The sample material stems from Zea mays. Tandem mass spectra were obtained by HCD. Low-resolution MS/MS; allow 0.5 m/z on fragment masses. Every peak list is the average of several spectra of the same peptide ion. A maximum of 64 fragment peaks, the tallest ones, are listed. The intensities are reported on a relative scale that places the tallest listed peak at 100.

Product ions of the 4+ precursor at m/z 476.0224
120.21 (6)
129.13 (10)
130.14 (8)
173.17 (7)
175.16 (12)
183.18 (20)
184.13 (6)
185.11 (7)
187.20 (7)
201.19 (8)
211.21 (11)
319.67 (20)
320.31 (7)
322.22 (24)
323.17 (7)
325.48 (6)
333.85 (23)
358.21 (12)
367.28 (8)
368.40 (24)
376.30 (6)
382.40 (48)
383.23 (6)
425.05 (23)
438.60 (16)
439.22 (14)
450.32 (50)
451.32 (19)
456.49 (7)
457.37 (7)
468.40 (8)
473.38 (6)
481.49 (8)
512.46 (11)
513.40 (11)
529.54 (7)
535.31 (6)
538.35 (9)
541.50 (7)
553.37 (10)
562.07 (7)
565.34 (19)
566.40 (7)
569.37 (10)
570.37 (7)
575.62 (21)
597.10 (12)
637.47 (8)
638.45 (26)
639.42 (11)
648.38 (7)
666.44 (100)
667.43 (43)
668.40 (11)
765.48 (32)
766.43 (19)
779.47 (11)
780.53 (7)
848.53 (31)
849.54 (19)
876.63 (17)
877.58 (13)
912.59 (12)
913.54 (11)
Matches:
1) IPLREGLPLM[Oxidation]VTDFRK - 0.99
Modifications: oxidation on M10
Formula: C86H145N23O23S
Intensity explained: 40%
Cleavages seen: 7 of 15
Assignments: F immonium = 120.21 | y(1)-H2O = 129.13 | a(2) = 183.18 | b(2) = 211.21 | b(6)++ or y(5)++ = 333.85 | b(8)++ = 439.22 | y(3) = 450.32 | y(3) iso1 = 451.32 | y(9)++ = 562.07 | y(4) = 565.34 | y(4) iso1 = 566.40 | y(5) or b(6) = 666.44 | y(6) = 765.48 | y(6) iso1 = 766.43 | b(7) = 779.47 | b(8) = 876.63 | b(8) iso1 = 877.58 | y(7) = 912.59